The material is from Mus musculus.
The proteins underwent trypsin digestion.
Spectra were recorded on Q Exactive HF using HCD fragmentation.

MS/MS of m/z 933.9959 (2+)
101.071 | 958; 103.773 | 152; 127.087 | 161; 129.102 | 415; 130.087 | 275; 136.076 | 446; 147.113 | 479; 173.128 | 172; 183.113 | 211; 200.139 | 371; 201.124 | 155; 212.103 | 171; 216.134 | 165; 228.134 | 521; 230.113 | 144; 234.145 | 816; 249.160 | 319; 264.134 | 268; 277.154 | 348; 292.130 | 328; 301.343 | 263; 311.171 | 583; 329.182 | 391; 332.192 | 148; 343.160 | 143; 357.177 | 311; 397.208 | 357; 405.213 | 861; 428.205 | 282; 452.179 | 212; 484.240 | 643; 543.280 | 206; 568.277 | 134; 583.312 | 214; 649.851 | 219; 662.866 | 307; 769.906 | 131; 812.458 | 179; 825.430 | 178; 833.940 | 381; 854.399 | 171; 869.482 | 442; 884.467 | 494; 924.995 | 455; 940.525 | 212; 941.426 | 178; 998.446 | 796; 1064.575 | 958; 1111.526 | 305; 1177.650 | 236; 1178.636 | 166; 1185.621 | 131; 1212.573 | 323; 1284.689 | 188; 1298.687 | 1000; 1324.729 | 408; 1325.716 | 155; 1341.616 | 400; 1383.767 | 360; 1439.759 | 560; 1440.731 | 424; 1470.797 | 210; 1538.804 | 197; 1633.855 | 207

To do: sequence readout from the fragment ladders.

In neutral form, the 2+ precursor at m/z 933.9959 has a mass of 1865.977 Da.

Stepping through the y ions from the C-terminus, beginning from water plus a proton (19.018):
y1 147.113: +128.095 = K
y2 234.145: +87.032 = S
y3 397.208: +163.063 = Y
y4 484.240: +87.032 = S
y5 583.312: +99.072 = V
y ion 1064.575: +481.263 = a gap that this step does not resolve
y ion 1177.650: +113.075 = L/I
y ion 1324.729: +147.079 = F
y ion 1439.759: +115.030 = D
Intact peptide (MH+) less the final y ion: 427.23 = a gap that this step does not resolve

b-ion ladder, read starting at the N-terminus, from a single proton (1.007):
b2 201.124: +200.117 = a gap consistent with L/I + S, or T + V
b3 329.182: +128.058 = Q
b5 543.280: +214.098 = a gap consistent with D + V
b ion 1185.621: +642.341 = a gap that this step does not resolve
b ion 1284.689: +99.068 = V
b ion 1383.767: +99.078 = V
b ion 1470.797: +87.030 = S
b ion 1633.855: +163.058 = Y
Difference between MH+ less water and the last b ion: 215.12 = a gap consistent with K + S

b 329.182 plus y 1439.759 differs from the neutral mass plus two protons by 99.05 = V
b 1185.621 plus y 1064.575 differs from the neutral mass plus two protons by 382.20 = a gap that this step does not resolve

The steps fix <gap 200.117>QVDFL<gap 382.20>VVSYSK, where a mass stands for residues that they leave open. L = Leu or Ile.

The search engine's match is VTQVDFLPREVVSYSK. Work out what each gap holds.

VT accounts for the 200.117 gap (calc. 200.116).
PRE accounts for the 382.20 gap (calc. 382.196).
Whole peptide: calculated 1865.989 Da, measured 1865.977.

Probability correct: 90%
Identified fragments:
101.071	imm(Q)
1064.575	y9
234.145	y2
484.240	y4
311.171	b3-H2O
1439.759	y12
884.467	y15++
147.113	y1
924.995	precursor-H2O++
136.076	imm(Y)
129.102	y1-H2O
1324.729	y11
329.182	b3
833.940	y14++
1383.767	b12
397.208	y3
662.866	y11++
130.087	y1-NH3
1177.650	y10
583.312	y5
183.113	b2-H2O
1470.797	b13
1633.855	b14
543.280	b5
1538.804	y13
1284.689	b11
825.430	y14-NH3++
173.128	a2
212.103	internal TQ-H2O
216.134	y2-H2O
201.124	b2
230.113	internal TQ
343.160	internal QVD
769.906	y13++
1185.621	b10
Probably mixed in: NLEAVETLGSTSTICSDK (2+), giving b2 228.134, b3 357.177, y4 452.179, y9 941.426, y10 998.446, y11 1111.526, y12 1212.573, y13 1341.616